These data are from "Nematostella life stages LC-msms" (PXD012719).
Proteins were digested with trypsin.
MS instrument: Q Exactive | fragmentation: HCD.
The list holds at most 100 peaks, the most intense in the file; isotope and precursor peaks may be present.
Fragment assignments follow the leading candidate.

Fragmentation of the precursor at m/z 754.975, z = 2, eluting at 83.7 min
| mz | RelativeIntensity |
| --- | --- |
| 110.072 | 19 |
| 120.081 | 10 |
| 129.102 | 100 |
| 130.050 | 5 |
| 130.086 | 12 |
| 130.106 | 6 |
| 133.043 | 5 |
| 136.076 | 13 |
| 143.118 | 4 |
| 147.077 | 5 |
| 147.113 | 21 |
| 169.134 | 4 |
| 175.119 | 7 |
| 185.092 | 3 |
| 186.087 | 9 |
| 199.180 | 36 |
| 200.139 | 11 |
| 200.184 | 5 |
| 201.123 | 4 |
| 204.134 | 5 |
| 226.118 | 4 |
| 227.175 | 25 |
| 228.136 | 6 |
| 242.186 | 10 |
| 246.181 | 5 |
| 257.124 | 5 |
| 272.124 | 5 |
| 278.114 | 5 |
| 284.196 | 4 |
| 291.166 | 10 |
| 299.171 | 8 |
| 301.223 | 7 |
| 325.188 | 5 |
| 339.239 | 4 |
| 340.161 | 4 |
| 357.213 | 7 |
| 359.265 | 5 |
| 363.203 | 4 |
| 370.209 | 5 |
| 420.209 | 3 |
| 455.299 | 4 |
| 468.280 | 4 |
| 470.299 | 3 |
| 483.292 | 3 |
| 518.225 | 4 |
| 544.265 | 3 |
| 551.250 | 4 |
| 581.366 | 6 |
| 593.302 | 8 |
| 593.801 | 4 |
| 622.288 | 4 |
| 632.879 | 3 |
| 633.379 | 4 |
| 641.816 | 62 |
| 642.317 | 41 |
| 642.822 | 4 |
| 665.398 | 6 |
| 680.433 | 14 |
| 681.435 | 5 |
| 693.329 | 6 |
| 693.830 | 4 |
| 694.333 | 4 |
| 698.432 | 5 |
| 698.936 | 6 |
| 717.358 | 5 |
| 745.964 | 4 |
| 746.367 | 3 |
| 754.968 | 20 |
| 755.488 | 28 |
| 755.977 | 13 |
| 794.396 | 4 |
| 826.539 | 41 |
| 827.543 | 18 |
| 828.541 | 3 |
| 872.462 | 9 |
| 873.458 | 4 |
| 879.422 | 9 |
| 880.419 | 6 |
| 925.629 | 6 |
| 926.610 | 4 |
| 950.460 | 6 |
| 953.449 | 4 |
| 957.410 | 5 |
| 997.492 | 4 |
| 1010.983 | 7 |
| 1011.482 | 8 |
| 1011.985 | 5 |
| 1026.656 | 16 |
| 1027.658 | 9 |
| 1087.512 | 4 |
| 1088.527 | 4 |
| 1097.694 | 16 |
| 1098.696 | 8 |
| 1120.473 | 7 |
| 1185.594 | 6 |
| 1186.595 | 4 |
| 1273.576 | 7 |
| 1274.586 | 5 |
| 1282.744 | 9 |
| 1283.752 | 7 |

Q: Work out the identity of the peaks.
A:
* 147.113 = y1
* 246.181 = y2
* 359.265 = y3
* 826.539 = y7
* 1026.656 = y9
* 1097.694 = y10
* 698.432 = y13++
* 227.175 = b2
* 284.196 = b3
* 483.292 = b5
* 129.102 = y1-H2O
* 130.086 = y1-NH3
* 470.299 = y4-H2O
* 632.879 = y12-H2O++
* 633.379 = y12-NH3++
* 665.398 = b7-H2O
* 199.180 = a2
* 455.299 = a5
* 745.964 = precursor-H2O++
* 257.124 = internal GQA
* 299.171 = internal LGQ
* 339.239 = internal PLK
* 370.209 = internal LGQA
* 468.280 = internal PLKE
* 581.366 = internal PLKEL
* 680.433 = internal PLKELV
* 130.106 = y1-H2O isotope
* 200.184 = a2 isotope
* 681.435 = internal PLKELV isotope
* 698.936 = y13++ isotope
* 827.543 = y7 isotope
* 828.541 = y7 2nd isotope
* 1027.658 = y9 isotope
* 1098.696 = y10 isotope

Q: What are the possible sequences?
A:
* LLGQATVPLKELVK [0.99]